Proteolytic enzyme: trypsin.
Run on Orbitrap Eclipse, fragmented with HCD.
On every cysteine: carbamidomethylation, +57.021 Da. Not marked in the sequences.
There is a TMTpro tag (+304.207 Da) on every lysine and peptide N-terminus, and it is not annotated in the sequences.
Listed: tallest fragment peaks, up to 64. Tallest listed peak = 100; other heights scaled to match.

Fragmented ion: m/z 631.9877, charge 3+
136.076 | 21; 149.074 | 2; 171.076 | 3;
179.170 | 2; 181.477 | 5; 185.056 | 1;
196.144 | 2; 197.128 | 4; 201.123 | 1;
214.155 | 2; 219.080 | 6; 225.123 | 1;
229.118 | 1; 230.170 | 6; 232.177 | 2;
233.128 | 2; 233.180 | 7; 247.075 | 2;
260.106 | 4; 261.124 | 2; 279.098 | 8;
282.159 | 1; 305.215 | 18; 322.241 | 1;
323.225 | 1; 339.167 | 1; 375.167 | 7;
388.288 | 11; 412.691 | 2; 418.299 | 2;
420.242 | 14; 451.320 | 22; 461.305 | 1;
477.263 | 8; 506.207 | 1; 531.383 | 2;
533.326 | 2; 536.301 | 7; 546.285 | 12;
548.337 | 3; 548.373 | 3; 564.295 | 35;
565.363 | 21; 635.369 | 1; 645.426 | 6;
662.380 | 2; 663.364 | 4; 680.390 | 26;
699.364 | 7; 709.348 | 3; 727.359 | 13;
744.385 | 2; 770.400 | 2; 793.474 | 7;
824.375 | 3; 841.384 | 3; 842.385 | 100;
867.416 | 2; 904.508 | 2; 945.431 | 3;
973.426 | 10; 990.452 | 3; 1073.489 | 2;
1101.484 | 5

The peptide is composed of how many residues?
The peptide is 11 residues long.

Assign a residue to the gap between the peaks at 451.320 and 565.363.
Peak-to-peak difference 114.043; matches asparagine (N), residue mass 114.043.

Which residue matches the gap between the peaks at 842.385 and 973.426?
Observed 131.041, residue mass 131.040, matched to methionine (M).

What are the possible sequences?
DGSYDMQIDNK
Reliability: high, 99%

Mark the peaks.
  136.076 immonium Y
  201.123 internal ID-CO
  219.080 internal DM-CO
  229.118 internal ID
  247.075 internal DM
  260.106 internal MQ
  279.098 internal YD
  305.215 cleaved tag
  420.242 b1
  451.320 y1
  477.263 b2
  536.301 a3
  546.285 b3-H2O
  548.337 y2-NH3
  564.295 b3
  565.363 y2
  662.380 y3-H2O
  663.364 y3-NH3
  680.390 y3
  699.364 a4
  709.348 y9++
  727.359 b4
  793.474 y4
  824.375 b5-H2O
  842.385 b5
  904.508 y5-NH3
  945.431 a6
  973.426 b6
  1073.489 a7
  1101.484 b7

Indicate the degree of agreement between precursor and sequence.
Using the theoretical m/z of 631.9885, one obtains an error of -1.2 ppm.

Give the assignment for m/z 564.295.
The peak at m/z 564.295 belongs to b3, i.e. the first 3 residues (DGS), charge 1+.

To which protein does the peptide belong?
Methylcrotonoyl-CoA carboxylase subunit alpha, mitochondrial (Mccc1, Q99MR8, Mus musculus), residues 567 to 577.